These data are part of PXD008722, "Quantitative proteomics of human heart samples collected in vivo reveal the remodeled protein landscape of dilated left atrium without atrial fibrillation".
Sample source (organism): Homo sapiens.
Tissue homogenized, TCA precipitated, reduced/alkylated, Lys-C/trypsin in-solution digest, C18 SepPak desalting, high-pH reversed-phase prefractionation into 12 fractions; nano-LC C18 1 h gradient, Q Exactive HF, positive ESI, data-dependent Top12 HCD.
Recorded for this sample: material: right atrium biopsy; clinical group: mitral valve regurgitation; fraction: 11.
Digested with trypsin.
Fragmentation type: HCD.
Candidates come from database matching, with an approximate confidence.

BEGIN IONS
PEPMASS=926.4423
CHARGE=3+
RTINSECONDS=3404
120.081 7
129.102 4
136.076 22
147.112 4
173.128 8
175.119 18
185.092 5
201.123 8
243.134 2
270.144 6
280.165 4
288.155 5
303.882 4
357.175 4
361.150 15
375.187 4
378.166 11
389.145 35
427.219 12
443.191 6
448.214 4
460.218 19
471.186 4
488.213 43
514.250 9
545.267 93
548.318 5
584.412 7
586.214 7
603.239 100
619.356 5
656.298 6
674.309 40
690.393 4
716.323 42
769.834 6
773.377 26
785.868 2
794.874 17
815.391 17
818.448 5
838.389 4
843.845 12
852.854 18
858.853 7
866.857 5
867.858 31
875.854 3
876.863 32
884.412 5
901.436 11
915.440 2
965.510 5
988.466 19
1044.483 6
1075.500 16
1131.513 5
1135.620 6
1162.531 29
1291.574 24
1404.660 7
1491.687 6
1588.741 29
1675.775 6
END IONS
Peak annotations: 175.119 y1 +R, 448.214 y4 +GTD, 545.267 y5 +P, 674.309 y6 +E, 773.377 y7 +V, 901.436 y8 +Q, 988.466 y9 +S, 1075.500 y10 +S, 1162.531 y11 +S, 1291.574 y12 +E, 1404.660 y13 +L, 1491.687 y14 +S, 1588.741 y15 +P, 794.874 y15(2+), 1675.775 y16 +S, 838.389 y16(2+), 389.145 b3 +[Gln->pyro-Glu]-QNY, 488.213 b4 +V, 603.239 b5 +D, 716.323 b6 +L, 815.391 b7 +V, 656.298 y6-H2O, 785.868 y15-H2O(2+), 471.186 b4-NH3, 586.214 b5-NH3, 884.412 b8-H2O, 361.150 a3, 460.218 a4, 173.128 int. SL-CO, 185.092 int. SP, 201.123 int. SL, 243.134 int. LE, 270.144 int. SSL-H2O, 288.155 int. SSL, 357.175 int. QVE, 375.187 int. SSLS, 378.166 int. YVD, 427.219 int. PSLE, 514.250 int. PSLES, 136.076 Imm-Y
Top hit: [Gln->pyro-Glu]-QNYVDLVSSLSPSLESSSQVEPGTDR, probability 99%
Modified residues: cyclisation to pyroglutamate on the N-terminus; Explained intensity: 79%; Cleavages seen: 19 of 25; Protein: Enoyl-CoA delta isomerase 2 (ECI2, O75521); Location: 109-134; Order not shown by the fragments: Q1-Y3, S8-L10, G23-D25